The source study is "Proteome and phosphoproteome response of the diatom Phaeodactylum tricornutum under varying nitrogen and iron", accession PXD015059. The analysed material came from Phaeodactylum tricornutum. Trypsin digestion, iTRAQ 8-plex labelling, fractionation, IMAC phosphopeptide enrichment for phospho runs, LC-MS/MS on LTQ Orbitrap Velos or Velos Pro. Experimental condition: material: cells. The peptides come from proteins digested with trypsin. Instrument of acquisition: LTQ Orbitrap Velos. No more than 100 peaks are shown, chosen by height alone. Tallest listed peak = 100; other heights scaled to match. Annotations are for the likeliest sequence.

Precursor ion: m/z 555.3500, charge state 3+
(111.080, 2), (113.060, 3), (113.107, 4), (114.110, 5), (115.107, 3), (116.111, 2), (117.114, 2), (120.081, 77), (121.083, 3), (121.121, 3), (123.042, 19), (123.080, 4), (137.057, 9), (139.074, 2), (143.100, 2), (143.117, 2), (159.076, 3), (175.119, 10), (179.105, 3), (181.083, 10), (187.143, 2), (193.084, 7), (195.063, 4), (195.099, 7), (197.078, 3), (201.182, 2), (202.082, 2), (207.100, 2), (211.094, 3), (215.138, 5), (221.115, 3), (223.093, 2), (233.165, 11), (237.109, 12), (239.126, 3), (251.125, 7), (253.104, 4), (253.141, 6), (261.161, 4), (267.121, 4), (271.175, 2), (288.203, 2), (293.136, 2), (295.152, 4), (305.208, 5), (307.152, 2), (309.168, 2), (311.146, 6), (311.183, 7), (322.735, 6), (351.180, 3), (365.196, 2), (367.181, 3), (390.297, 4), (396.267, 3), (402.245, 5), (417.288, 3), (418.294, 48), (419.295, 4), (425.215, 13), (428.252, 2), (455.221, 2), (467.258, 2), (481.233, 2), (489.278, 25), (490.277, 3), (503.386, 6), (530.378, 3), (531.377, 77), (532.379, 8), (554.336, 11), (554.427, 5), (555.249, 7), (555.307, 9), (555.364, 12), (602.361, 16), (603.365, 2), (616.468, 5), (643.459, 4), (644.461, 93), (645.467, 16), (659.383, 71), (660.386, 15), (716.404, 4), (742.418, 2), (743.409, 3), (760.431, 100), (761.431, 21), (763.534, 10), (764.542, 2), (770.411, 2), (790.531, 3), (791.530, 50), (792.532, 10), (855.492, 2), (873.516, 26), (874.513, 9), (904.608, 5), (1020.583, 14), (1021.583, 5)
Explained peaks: 113.107 (tag reporter) | 114.110 (tag reporter) | 115.107 (tag reporter) | 116.111 (tag reporter) | 117.114 (tag reporter) | 121.121 (tag reporter) | 159.076 (TG internal) | 175.119 (y1) | 187.143 (IT-CO internal) | 202.082 (SN internal) | 215.138 (IT internal) | 233.165 (LF-CO internal) | 261.161 (LF internal) | 271.175 (y2-NH3) | 288.203 (y2) | 390.297 (a1) | 402.245 (y3) | 418.294 (b1) | 419.295 (b1 iso1) | 428.252 (y8-H2O(2+)) | 489.278 (y4) | 490.277 (y4 iso1) | 503.386 (a2) | 531.377 (b2) | 532.379 (b2 iso1) | 602.361 (y5) | 603.365 (y5 iso1) | 616.468 (a3) | 644.461 (b3) | 645.467 (b3 iso1) | 659.383 (y6) | 660.386 (y6 iso1) | 742.418 (y7-H2O) | 743.409 (y7-NH3) | 760.431 (y7) | 761.431 (y7 iso1) | 763.534 (a4) | 764.542 (a4 iso1) | 791.530 (b4) | 792.532 (b4 iso1) | 873.516 (y8) | 874.513 (y8 iso1) | 904.608 (b5) | 1020.583 (y9) | 1021.583 (y9 iso1)
Putative peptide: (itraq8)-LILFITGLSNIR (0.99)
Chemical formula: C71[13C]7H134N19[15N]O19 | Precursor mass error: -3.5 ppm | Intensity explained: 68% | Bonds covered: 11 of 11 | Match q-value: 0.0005 | Taxon: Phaeodactylum tricornutum | Observed mass: 1663.028 Da